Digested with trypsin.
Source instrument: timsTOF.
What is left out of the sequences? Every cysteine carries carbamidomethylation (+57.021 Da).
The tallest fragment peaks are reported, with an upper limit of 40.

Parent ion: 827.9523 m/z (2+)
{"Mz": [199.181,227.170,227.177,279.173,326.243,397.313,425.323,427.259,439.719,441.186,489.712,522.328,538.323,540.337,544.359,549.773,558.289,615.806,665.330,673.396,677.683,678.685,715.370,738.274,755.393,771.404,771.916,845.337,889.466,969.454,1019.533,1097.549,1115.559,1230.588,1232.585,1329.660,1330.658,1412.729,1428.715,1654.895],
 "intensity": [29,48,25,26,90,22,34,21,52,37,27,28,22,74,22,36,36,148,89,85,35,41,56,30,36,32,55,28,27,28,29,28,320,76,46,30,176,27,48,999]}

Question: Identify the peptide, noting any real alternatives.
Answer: LLVVDPETDERLQK
Confidence: 0.99
Alternative assignments: none close

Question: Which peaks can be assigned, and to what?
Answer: [(199.181, "a2"), (227.177, "b2"), (326.243, "b3"), (522.328, "b5-H2O"), (540.337, "b5"), (544.359, "y4"), (549.773, "y9-NH3^2"), (558.289, "y9^2"), (615.806, "y10^2"), (665.330, "y11^2"), (673.396, "y5"), (771.404, "y13^2"), (889.466, "y7"), (1097.549, "y9-H2O"), (1115.559, "y9"), (1230.588, "y10"), (1329.660, "y11"), (1428.715, "y12"), (1654.895, "parent")]